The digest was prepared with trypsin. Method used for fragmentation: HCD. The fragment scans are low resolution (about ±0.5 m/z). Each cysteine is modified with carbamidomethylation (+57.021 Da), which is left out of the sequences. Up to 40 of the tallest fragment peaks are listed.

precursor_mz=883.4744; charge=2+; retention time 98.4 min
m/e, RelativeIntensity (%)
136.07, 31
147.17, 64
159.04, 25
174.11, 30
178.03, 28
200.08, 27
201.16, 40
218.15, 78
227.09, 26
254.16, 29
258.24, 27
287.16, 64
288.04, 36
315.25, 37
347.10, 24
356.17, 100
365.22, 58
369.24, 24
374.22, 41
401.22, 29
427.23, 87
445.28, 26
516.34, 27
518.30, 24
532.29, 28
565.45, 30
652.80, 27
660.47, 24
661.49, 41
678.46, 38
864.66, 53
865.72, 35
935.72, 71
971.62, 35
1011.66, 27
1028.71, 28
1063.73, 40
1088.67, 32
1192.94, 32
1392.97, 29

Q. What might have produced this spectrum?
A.
  [+42.0106]-MLSAEEKASVLSLFAK	0.99

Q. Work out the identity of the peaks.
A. y1 = 147.17; b1 = 174.11; y2-H2O = 200.08; y2 = 218.15; b2 = 287.16; y3-H2O = 347.10; b3-H2O = 356.17; y3 = 365.22; b3 = 374.22; b4-H2O = 427.23; b4 = 445.28; y10^2 = 532.29; y5 = 565.45; y6-H2O = 660.47; y12^2 = 661.49; y6 = 678.46; y8 = 864.66; y8 M+1 = 865.72; y9 = 935.72; y10 = 1063.73; b10 = 1088.67; y11 = 1192.94; y13 = 1392.97

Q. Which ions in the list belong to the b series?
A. b1, b2, b3, b4 and b10.

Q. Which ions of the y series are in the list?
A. y1, y2, y3, y5, y6, y8, y9, y10, y11, y12 and y13.